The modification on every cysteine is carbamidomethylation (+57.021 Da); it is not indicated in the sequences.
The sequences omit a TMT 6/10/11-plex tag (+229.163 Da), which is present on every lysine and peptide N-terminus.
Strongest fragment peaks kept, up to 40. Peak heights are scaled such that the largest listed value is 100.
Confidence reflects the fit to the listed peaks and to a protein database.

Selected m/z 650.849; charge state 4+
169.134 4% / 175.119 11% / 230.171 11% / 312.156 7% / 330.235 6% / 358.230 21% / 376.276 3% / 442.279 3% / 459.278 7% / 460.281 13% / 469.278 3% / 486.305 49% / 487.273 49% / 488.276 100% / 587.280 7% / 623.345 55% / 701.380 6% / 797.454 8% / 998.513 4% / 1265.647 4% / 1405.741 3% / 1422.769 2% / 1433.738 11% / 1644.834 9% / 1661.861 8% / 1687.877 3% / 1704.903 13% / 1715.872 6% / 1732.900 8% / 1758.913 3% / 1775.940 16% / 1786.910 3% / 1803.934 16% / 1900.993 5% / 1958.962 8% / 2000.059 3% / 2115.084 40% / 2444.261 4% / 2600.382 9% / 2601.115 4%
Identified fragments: 175.119 is y1 | 486.305 is y4 | 797.454 is y7 | 701.380 is b4 | 998.513 is b7 | 1661.861 is b13 | 1732.900 is b14 | 1803.934 is b15 | 1900.993 is b16 | 2000.059 is b17 | 2115.084 is b18 | 469.278 is y4-NH3 | 1265.647 is b9-NH3 | 1433.738 is b11-NH3 | 1644.834 is b13-NH3 | 1715.872 is b14-NH3 | 1786.910 is b15-NH3 | 1704.903 is a14 | 1775.940 is a15 | 2600.382 is parent | 312.156 is internal-PVD | 623.345 is internal-PVDPTL | 230.171 is whole tag
Likeliest peptide: EEGRAPEQRPAPNAAPVDPTLR
Confidence: high
Formula: C108[13C]4H183N34[15N]O36
Theoretical neutral mass: 2599.3670 Da
Observed mass: 2599.367 Da
Residues the ladder does not order: E1-R4, A5-E7, Q8-N13, P19-L21

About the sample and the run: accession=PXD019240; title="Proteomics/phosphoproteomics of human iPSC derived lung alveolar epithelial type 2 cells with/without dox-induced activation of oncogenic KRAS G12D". The biological material was derived from Homo sapiens. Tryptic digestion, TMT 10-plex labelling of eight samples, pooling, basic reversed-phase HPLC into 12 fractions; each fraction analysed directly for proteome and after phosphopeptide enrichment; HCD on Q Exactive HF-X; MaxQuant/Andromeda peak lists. For digestion, trypsin was used. Instrument | Q Exactive HF-X. Where isotope peaks gave a fragment's charge, it was converted to its singly charged m/z.